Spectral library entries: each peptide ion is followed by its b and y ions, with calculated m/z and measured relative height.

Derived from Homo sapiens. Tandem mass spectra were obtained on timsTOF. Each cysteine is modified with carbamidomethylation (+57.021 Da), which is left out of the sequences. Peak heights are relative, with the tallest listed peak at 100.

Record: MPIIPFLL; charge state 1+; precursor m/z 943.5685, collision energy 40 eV
455.269: 100 "b4+"
489.307: 73 "y4+"
602.391: 50 "y5+"
342.185: 33 "b3+"
552.321: 24 "b5+"
699.390: 22 "b6+"
715.475: 20 "y6+"
812.474: 20 "b7+"
812.528: 19 "y7+"

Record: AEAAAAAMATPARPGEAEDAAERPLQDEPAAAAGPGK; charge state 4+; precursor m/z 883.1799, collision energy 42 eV
301.187: 100 "y3+"
1111.538: 97 "y12+"
358.208: 93 "y4+"
272.124: 88 "b3+"
556.273: 88 "b7+"
758.350: 58 "b9+"
1125.535: 55 "y23++"

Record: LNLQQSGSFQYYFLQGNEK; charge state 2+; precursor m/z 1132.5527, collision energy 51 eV
688.362: 100 "y6+"
684.367: 93 "b6+"
998.494: 76 "y8+"
575.278: 75 "y5+"
835.431: 57 "y7+"
1523.717: 57 "y12+"
390.198: 55 "y3+"
828.421: 51 "b8+"
597.336: 49 "b5+"
341.218: 46 "b3+"
469.277: 46 "b4+"
447.220: 45 "y4+"
975.489: 39 "b9+"
1266.611: 36 "b11+"
1580.738: 31 "y13+"
741.389: 20 "b7+"
1289.616: 19 "y10+"
1429.675: 19 "b12+"
1667.770: 18 "y14+"
1161.557: 9 "y9+"

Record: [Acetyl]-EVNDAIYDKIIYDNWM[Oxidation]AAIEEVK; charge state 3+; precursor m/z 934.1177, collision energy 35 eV
855.924: 100 "y14++"
1327.620: 94 "b22++"
375.224: 94 "y3+"
602.298: 92 "b10++"
1059.017: 91 "y17++"
1115.559: 78 "y18++"
742.840: 72 "y12++"
1090.505: 67 "b9+"
1092.501: 67 "b18++"
1206.582: 41 "y10+"
1203.589: 18 "b10+"
1484.673: 18 "y12+"

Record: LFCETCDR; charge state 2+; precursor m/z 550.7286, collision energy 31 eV
840.297: 100 "y6+"
680.267: 80 "y5+"
551.224: 42 "y4+"
421.190: 39 "b3+"
450.177: 29 "y3+"
987.366: 21 "y7+"

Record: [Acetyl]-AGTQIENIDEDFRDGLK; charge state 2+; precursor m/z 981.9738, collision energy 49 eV
735.415: 100 "y6+"
1094.511: 83 "y9+"
979.484: 42 "y8+"
756.352: 41 "b7+"
984.463: 39 "b9+"
1207.595: 33 "y10+"
1563.765: 33 "y13+"
588.346: 33 "y5+"
850.442: 32 "y7+"
317.218: 30 "y3+"
1321.638: 16 "y11+"
1450.681: 7 "y12+"